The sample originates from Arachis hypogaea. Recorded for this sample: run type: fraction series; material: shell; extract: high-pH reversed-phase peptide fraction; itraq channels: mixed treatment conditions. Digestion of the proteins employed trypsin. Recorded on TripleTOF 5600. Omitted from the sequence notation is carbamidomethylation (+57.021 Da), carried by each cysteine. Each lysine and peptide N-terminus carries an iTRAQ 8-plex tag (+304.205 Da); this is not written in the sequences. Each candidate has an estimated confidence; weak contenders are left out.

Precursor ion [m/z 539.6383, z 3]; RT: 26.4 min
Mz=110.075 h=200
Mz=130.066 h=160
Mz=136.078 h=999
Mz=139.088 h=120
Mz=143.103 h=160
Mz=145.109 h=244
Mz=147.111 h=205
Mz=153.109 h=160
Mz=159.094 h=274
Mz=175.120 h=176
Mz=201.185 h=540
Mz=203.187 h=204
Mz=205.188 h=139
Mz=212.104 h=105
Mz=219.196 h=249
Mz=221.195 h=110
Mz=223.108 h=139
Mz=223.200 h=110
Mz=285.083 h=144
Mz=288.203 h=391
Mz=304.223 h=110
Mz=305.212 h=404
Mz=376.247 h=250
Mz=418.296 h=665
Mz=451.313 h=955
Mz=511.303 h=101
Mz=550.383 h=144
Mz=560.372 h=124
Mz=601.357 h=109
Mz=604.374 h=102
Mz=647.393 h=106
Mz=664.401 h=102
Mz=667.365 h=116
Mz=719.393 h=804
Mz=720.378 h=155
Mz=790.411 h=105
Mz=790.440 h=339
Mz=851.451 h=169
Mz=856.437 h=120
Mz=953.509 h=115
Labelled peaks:
451.313,y(1) +K
550.383,y(2) +V
418.296,b(1) +I
604.374,b(2) +W
719.393,b(3) +D
790.440,b(4) +A
953.509,b(5) +Y
647.393,y(3)-NH3
136.078,Y immonium
159.094,W immonium
305.212,whole tag
Ranking:
1) IWDAYNVK 99%
PTMs: only the fixed ones
Matched intensity: 49%
Bond coverage: 7 of 7
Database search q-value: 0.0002
Measured neutral mass: 1615.893 Da
Stretches of unproven order: none